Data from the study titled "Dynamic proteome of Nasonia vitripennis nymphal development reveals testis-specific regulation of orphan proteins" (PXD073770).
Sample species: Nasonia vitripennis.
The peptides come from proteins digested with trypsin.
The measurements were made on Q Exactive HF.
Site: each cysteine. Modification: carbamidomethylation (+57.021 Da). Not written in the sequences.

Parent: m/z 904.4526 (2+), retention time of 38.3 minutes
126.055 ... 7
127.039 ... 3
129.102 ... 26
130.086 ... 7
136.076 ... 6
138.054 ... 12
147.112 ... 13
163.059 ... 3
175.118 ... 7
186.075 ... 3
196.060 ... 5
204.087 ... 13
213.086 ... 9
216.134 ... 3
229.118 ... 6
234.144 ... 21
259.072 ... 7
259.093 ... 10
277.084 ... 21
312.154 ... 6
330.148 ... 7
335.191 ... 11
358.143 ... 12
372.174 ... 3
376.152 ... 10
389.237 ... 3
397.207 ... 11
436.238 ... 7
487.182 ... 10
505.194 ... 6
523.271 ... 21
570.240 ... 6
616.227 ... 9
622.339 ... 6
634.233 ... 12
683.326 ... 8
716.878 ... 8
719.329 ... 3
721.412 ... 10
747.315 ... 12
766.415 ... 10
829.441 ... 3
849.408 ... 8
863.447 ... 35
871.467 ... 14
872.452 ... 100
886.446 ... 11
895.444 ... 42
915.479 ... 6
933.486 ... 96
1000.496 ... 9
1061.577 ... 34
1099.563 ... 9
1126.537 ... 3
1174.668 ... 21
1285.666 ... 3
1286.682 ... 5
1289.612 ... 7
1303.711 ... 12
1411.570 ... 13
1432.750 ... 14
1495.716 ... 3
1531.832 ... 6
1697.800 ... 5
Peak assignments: y1 147.11 | y2 234.14 | y3 335.19 | y4 436.24 | y5 523.27 | y6 622.34 | y7 721.41 | y9 933.49 | y10 1061.58 | y11 1174.67 | y12 1303.71 | y13 1432.75 | y13++ 716.88 | y14 1531.83 | y14++ 766.42 | b2 277.08 | b3 376.15 | b4 505.19 | b5 634.23 | b6 747.32 | y1-H2O 129.10 | y1-NH3 130.09 | y2-H2O 216.13 | y9-H2O 915.48 | y12-NH3 1286.68 | b2-CH4SO 213.09 | b2-H2O 259.07 | b3-CH4SO 312.15 | b3-H2O 358.14 | b4-H2O 487.18 | b5-CH4SO 570.24 | b5-H2O 616.23 | b6-CH4SO 683.33 | a6 719.33 | precursor-CH4SO++ 872.45 | precursor-H2O++ 895.44 | internal-VE 229.12 | internal-EE 259.09 | internal-EEL 372.17
Interpretation: EM[+15.9949]VEELKPDVVSTTSK
Assignment confidence: 0.99
Modified residues: oxidation on M2
Elemental formula: C76H130N18O30S
Mass error: -0.8 ppm
Matched intensity: 75%
Cleavages seen: 13 of 15
Source protein: Small ribosomal subunit protein RACK1 (100117752, A0A7M7QRJ8)
Species: Nasonia vitripennis